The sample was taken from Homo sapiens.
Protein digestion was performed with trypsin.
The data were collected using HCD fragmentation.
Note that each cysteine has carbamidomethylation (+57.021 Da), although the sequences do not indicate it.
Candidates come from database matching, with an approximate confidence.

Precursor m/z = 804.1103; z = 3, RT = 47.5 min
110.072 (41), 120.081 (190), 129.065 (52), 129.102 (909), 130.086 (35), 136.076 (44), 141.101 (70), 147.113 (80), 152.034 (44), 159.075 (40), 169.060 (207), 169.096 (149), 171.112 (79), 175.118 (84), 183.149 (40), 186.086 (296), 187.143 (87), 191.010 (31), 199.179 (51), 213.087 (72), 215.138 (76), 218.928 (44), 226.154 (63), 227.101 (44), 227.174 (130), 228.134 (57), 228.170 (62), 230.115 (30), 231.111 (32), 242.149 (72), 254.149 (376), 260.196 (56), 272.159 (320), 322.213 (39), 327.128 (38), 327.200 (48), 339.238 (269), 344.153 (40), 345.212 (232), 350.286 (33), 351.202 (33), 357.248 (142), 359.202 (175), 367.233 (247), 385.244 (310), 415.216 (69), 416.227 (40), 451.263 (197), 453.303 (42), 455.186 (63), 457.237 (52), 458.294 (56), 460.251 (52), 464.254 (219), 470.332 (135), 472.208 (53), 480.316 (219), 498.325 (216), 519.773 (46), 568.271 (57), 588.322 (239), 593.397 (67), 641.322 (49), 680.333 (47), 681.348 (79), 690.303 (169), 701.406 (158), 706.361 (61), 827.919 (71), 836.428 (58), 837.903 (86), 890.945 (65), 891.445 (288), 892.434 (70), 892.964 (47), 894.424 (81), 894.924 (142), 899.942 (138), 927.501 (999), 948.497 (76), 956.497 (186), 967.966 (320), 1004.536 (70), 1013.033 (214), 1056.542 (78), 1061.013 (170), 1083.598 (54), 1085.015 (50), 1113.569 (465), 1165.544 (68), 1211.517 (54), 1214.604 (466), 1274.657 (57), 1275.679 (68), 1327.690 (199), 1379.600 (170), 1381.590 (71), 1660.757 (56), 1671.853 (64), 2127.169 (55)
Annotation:
y7 927.501
y10 1214.604
y9 1113.569
b3-H2O 254.149
b3 272.159
b4 385.244
y15-NH3++ 891.445
b4-H2O 367.233
y4 588.322
b5-H2O 480.316
y7++ 464.254
b5 498.325
y17++ 1013.033
y11 1327.690
y3 451.263
y16++ 956.497
y5 701.406
a4 357.248
y15++ 899.942
a5 470.332
int IL 227.174
int TI-CO 187.143
y1 175.118
b2 171.112
y8 1056.542
int TI 215.138
int IQ 242.149
y17-NH3++ 1004.536
b6-H2O 593.397
y15-H2O++ 890.945
int IQTN 457.237
int IL-CO 199.179
y8-H2O++ 519.773
imm(Y) 136.076
int EP 227.101
imm(H) 110.072
int QTN 344.153
int GT 159.075
y5++ 351.202
Suggested sequence: IGTILIQTNQLTGEPELHYLR isolated at M+1
Estimated confidence: 90%
Next best: none
Formula: C108H177N29O33; Theoretical neutral mass: 2408.3064 Da; Bond coverage: 14 of 20; Protein's organism: Homo sapiens; Precursor neutral mass: 2409.309 Da (M+1 peak)